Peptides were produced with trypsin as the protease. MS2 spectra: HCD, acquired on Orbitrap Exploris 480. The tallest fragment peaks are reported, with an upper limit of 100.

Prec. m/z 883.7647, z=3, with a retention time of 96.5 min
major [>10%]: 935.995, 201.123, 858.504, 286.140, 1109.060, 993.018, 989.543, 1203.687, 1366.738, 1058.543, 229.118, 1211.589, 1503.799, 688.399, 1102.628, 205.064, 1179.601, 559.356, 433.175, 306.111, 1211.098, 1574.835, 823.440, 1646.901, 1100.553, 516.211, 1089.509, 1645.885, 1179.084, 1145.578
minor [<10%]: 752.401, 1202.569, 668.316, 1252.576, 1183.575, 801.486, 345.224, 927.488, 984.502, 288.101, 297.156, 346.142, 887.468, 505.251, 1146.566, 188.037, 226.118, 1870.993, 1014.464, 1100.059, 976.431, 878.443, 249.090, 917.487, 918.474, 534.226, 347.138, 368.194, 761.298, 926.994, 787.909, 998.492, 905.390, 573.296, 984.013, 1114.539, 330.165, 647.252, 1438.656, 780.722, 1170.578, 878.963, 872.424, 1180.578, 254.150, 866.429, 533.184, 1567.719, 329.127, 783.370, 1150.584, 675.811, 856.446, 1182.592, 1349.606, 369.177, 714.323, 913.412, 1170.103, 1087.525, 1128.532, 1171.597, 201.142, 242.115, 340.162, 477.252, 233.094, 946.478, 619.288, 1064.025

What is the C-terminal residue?
R, that is, arginine.

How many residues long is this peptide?
The peptide is 24 residues long.

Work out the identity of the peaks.
345.224 = y3 +GLR, 559.356 = y5 +TL, 688.399 = y6 +E, 801.486 = y7 +I, 858.504 = y8 +G, 989.543 = y9 +M, 1102.628 = y10 +L, 1203.687 = y11 +T, 1366.738 = y12 +Y, 1503.799 = y13 +H, 752.401 = y13²⁺, 1574.835 = y14 +A, 1645.885 = y15 +A, 823.440 = y15²⁺, 887.468 = y16²⁺ +Q, 1870.993 = y17 +P, 935.995 = y17²⁺, 993.018 = y18²⁺ +N, 1058.543 = y19²⁺ +M, 1109.060 = y20²⁺ +T, 1211.098 = y22²⁺ +GM(ox), 229.118 = b2 +DL, 286.140 = b3 +G, 433.175 = b4 +M(ox), 534.226 = b5 +T, 878.963 = y16-NH3²⁺, 926.994 = y17-H2O²⁺, 927.488 = y17-NH3²⁺, 984.013 = y18-H2O²⁺, 984.502 = y18-NH3²⁺, 1100.059 = y20-H2O²⁺, 1100.553 = y20-NH3²⁺, 1179.084 = y22-CH4SO²⁺, 1202.569 = y22-NH3²⁺, 369.177 = b4-CH4SO, 516.211 = b5-H2O, 647.252 = b6-H2O, 761.298 = b7-H2O, 201.123 = a2, 205.064 = internal-GM(ox), 226.118 = internal-PQ, 233.094 = internal-TM, 249.090 = internal-M(ox)T, 288.101 = internal-GM(ox)T-H2O, 297.156 = internal-PQA, 306.111 = internal-GM(ox)T, 329.127 = internal-TMN-H2O, 340.162 = internal-NPQ, 347.138 = internal-TMN, 368.194 = internal-PQAA, 505.251 = internal-PQAAH, 668.316 = internal-PQAAHY, 1646.901 = y15 isotope

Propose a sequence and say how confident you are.
* DLGM(ox)TMNPQAAHYTLMGIETLGLR	very high, 99%

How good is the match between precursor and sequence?
Theory gives m/z 883.7660; the error is then -1.4 ppm.

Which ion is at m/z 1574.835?
m/z 1574.835 is y14: the last 14 residues (AHYTLMGIETLGLR), charge 1+.

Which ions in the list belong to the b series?
b2, b3, b4 and b5.